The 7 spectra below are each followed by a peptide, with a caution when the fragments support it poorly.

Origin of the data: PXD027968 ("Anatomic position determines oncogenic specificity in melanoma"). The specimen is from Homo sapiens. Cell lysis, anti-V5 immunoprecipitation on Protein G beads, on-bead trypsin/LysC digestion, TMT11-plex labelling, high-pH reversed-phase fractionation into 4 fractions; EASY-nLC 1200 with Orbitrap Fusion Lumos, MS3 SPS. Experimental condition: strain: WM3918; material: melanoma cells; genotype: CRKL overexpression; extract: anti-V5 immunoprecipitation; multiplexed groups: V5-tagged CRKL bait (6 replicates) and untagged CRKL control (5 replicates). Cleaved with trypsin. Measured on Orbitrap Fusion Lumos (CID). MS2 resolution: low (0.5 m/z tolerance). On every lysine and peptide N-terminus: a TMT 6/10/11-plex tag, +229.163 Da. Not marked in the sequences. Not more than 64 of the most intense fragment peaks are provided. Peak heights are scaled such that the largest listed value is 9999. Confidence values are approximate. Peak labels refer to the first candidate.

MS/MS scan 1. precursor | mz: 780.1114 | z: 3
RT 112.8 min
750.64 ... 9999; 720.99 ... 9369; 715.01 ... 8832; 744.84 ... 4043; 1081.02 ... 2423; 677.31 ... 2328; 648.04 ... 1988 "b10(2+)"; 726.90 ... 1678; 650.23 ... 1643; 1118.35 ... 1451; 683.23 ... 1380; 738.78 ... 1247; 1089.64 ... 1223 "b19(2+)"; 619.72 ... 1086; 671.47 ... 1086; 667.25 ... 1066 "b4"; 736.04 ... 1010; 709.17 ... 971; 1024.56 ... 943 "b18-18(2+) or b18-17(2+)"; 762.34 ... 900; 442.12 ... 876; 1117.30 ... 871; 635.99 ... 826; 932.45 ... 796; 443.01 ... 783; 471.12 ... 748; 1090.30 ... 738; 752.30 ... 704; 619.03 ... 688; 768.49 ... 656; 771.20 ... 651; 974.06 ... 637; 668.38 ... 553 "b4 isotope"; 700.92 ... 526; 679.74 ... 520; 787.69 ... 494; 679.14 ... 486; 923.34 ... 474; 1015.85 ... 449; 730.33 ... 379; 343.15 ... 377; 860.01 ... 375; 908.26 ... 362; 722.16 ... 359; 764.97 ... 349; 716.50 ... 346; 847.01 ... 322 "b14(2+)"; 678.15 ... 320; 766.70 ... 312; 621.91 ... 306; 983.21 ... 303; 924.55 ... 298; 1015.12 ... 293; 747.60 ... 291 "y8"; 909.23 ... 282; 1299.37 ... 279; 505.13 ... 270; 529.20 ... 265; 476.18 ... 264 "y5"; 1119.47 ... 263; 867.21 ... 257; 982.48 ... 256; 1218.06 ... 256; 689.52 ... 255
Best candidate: QIPVLQTNNGPSLTGLTTIAA
Assignment confidence: 90%
Share of listed intensity explained: 9% | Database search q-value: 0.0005 | Protein match: Eukaryotic translation elongation factor 1 epsilon-1 (EEF1E1, O43324) | Taxon: Homo sapiens | Residues whose order the peaks leave open: Q1-V4, L5-G10, P11-L13, G15-L16, T17-I19

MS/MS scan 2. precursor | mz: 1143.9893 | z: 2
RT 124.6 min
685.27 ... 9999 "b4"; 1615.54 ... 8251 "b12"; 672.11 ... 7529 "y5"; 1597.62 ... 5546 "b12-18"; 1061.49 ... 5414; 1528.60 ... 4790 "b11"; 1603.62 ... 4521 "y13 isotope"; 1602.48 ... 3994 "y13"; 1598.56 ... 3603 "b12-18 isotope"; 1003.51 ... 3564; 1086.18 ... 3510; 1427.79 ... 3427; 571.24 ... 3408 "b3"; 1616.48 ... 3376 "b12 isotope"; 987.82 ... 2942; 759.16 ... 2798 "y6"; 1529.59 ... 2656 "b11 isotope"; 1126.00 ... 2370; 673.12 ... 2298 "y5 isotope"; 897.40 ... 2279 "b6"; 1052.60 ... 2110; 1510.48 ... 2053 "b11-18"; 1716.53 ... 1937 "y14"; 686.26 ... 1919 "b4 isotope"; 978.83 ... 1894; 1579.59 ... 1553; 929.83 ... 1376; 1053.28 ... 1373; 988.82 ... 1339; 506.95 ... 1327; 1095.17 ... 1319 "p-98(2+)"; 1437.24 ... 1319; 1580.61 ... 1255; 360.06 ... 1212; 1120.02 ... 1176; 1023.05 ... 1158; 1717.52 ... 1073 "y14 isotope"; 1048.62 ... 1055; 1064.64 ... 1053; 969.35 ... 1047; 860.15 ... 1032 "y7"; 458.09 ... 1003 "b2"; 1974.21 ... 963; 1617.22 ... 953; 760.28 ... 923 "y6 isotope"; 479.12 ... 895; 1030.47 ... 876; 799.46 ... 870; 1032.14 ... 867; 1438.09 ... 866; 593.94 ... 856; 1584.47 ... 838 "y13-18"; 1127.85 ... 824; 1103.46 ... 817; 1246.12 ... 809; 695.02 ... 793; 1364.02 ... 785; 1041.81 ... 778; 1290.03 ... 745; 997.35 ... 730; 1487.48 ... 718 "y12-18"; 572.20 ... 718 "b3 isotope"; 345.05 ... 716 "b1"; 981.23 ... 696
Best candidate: DILNPDS(ph)SM(ox)ETSPDFFF
Assignment confidence: 80%
Other candidates: DILNPDSS(ph)M(ox)ETSPDFFF (20%)
The peaks do not settle the modification site.
Protein match: Gamma-interferon-inducible protein 16 (IFI16, Q16666) | Taxon: Homo sapiens

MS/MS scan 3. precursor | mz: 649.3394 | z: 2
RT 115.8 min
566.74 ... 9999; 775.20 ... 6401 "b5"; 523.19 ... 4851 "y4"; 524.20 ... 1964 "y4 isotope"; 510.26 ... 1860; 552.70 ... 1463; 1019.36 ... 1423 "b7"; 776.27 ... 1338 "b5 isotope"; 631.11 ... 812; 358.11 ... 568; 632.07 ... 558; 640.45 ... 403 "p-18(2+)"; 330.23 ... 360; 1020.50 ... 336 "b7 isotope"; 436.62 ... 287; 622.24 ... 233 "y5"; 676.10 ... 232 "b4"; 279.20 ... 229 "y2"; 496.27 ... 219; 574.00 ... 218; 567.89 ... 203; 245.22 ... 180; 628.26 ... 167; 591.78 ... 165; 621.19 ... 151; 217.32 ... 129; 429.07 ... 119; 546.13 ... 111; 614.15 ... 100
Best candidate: EEGMVPFIF
Assignment confidence: 65%

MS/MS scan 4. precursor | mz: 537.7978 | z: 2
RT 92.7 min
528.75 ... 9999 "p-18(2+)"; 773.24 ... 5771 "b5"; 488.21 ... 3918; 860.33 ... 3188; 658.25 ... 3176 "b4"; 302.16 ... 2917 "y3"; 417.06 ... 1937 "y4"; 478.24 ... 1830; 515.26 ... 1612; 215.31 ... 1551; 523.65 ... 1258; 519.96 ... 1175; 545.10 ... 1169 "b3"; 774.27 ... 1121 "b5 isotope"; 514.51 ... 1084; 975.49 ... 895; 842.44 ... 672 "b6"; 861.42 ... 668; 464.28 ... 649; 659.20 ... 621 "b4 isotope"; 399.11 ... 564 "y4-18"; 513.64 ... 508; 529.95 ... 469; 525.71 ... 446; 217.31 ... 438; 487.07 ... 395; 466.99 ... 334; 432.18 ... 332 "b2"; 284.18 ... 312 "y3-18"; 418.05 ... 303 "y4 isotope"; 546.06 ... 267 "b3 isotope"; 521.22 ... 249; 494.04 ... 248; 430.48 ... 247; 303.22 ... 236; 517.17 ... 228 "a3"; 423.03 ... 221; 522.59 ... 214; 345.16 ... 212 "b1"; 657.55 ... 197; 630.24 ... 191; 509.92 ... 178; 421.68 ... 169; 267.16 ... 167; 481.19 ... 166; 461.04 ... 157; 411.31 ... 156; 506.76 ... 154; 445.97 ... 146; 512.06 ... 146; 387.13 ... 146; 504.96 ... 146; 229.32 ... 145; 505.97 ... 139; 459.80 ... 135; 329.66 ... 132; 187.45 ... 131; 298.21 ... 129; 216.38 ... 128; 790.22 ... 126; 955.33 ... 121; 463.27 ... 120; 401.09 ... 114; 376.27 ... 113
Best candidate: DSLIDS(-h2o)LT
Assignment confidence: 40%
Other candidates: DSLIDSLT(-h2o) (40%)
The peaks do not settle the modification site.
Protein match: Eukaryotic translation initiation factor 6 (EIF6, P56537) | Taxon: Homo sapiens

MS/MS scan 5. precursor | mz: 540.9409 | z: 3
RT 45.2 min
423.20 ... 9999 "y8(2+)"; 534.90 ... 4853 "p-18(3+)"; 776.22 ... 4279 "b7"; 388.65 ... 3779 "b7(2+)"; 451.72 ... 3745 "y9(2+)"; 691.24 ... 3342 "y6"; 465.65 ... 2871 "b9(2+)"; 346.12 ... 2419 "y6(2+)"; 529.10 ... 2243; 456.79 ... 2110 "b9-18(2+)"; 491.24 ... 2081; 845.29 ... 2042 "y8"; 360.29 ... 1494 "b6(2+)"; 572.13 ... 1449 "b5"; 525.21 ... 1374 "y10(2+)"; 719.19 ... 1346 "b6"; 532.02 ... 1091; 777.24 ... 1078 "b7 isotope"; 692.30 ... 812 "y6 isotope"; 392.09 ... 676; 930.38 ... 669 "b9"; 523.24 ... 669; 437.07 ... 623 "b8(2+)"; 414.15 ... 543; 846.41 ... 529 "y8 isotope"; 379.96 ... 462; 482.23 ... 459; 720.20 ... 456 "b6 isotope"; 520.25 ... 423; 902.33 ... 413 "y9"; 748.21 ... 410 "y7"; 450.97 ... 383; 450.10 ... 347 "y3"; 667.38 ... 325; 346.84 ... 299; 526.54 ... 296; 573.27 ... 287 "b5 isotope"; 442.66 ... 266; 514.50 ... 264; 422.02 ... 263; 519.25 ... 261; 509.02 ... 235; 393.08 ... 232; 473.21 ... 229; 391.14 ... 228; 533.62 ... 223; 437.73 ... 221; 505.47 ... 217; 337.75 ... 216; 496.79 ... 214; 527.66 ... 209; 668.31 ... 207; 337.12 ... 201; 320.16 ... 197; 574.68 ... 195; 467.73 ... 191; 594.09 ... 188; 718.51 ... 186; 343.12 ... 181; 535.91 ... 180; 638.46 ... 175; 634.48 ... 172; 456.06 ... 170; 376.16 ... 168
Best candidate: GGGGNFGPGPGSNFR(me)
Assignment confidence: 85%
Share of listed intensity explained: 76% | Protein match: Heterogeneous nuclear ribonucleoproteins A2/B1 (HNRNPA2B1, P22626) | Taxon: Homo sapiens | Residues whose order the peaks leave open: G1-N5, P10-S12, N13-R15

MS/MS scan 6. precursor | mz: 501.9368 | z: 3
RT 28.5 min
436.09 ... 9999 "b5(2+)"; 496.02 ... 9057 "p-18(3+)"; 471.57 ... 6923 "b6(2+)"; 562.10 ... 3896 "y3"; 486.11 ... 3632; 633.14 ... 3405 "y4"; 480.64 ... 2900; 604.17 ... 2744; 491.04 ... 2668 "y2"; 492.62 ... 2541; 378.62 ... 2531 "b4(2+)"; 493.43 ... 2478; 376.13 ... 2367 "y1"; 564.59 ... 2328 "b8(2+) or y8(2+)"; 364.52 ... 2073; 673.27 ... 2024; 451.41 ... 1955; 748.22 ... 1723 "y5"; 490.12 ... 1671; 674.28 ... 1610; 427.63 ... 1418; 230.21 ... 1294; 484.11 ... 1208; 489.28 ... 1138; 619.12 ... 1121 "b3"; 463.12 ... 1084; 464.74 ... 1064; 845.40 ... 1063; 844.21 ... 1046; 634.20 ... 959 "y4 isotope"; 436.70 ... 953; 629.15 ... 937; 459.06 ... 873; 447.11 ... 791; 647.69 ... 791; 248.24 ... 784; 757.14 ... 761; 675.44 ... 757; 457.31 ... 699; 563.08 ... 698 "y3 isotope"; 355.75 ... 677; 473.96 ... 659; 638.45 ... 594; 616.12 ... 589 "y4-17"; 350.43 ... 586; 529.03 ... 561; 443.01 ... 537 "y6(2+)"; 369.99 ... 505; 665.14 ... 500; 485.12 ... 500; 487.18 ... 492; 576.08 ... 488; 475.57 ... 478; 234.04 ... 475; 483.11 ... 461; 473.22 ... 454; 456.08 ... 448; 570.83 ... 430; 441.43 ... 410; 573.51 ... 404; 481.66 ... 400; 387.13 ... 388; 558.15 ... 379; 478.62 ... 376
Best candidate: FQNHDAADK
Assignment confidence: 99%
Share of listed intensity explained: 49% | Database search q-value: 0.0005 | Protein match: Heterogeneous nuclear ribonucleoprotein A0 (HNRNPA0, Q13151) | Taxon: Homo sapiens | Residues whose order the peaks leave open: F1-N3

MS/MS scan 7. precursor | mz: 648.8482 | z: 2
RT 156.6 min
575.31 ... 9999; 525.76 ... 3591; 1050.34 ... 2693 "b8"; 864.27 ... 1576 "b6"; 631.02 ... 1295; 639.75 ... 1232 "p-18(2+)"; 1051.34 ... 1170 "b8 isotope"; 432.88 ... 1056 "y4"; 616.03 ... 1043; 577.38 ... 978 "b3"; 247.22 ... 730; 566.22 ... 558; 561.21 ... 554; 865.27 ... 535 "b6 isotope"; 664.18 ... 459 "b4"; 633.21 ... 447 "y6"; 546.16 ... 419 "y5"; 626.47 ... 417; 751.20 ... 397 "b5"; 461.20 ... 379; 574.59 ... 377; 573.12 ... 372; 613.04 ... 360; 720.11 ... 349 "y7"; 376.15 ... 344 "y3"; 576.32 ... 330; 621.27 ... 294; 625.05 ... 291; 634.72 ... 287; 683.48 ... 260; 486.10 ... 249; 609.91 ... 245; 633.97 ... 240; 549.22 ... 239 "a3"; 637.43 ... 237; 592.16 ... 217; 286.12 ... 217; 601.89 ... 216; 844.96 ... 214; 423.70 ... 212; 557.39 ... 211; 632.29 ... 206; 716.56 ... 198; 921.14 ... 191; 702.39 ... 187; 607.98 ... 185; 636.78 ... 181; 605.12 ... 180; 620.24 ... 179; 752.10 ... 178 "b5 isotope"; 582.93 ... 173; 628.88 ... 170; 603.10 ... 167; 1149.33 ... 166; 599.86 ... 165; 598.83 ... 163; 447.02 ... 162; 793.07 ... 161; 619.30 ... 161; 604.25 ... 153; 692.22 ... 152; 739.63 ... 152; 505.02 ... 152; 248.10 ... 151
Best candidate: SLFSSIGEVE
Assignment confidence: 99%
Share of listed intensity explained: 31% | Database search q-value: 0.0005 | Protein match: ELAV-like protein 1 (ELAVL1, Q15717) | Taxon: Homo sapiens | Residues whose order the peaks leave open: S1-F3, V9-E10